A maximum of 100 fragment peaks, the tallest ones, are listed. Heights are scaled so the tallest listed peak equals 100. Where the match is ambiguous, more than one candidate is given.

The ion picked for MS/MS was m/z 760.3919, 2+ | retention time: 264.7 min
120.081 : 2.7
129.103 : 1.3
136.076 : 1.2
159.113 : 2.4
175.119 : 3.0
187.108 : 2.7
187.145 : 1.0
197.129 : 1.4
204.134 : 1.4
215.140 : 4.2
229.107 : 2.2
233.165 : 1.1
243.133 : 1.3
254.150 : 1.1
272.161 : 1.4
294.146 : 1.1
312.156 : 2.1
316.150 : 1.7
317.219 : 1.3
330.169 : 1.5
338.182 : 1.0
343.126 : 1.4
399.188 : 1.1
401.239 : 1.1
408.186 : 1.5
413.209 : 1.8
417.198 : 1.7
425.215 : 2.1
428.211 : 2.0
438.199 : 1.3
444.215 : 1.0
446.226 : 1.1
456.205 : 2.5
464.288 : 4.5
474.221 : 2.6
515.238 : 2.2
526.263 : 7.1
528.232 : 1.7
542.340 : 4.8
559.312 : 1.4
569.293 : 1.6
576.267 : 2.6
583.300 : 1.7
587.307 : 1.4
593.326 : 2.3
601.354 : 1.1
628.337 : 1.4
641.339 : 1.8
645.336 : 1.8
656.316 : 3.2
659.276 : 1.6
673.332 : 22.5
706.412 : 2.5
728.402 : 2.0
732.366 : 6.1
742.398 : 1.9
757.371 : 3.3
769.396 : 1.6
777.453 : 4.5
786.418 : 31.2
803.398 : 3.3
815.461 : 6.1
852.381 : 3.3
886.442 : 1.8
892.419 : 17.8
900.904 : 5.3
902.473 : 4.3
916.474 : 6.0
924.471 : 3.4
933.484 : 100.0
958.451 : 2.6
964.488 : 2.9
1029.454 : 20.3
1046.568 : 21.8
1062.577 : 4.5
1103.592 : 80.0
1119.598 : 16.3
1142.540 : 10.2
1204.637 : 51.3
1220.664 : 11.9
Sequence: SDLTGIFLFTSYR
Confidence in the match: secure, 99%
Modifications: none
Theoretical neutral mass: 1518.7718 Da
Backbone bonds with an ion: 10 of 12
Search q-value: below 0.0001
Order not fixed by the main ion series: S1-L3
Explained peaks:
mz,ion
175.119,y(1)
338.182,y(2)
425.215,y(3)
526.263,y(4)
673.332,y(5)
786.418,y(6)
933.484,y(7)
1046.568,y(8)
1103.592,y(9)
1204.637,y(10)
316.150,b(3)
417.198,b(4)
474.221,b(5)
587.307,b(6)
408.186,y(3)-NH3
769.396,y(6)-NH3
399.188,b(4)-H2O
456.205,b(5)-H2O
569.293,b(6)-H2O
446.226,a(5)
559.312,a(6)
187.145,int(LT-CO)
197.129,int(LT-H2O)
215.140,int(LT)
254.150,int(LTG-H2O)
272.161,int(LTG)
312.156,int(DLT-H2O)
330.169,int(DLT)
120.081,imm F
136.076,imm Y

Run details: Organisms in this study: Homo sapiens and Toxoplasma gondii RH. Conditions of this sample: strain: RH AP2XII-1 mAID / AP2XI-2 mAID; material: infected human foreskin fibroblast cells; genotype: AP2XII-1 and AP2XI-2 conditional double knockdown (auxin-inducible degron); treatment: indole-3-acetic acid (AP2 depletion); time: 48 h; medium: DMEM with 10% fetal bovine serum. The protease here was trypsin. Note that the instrument was Q Exactive HF.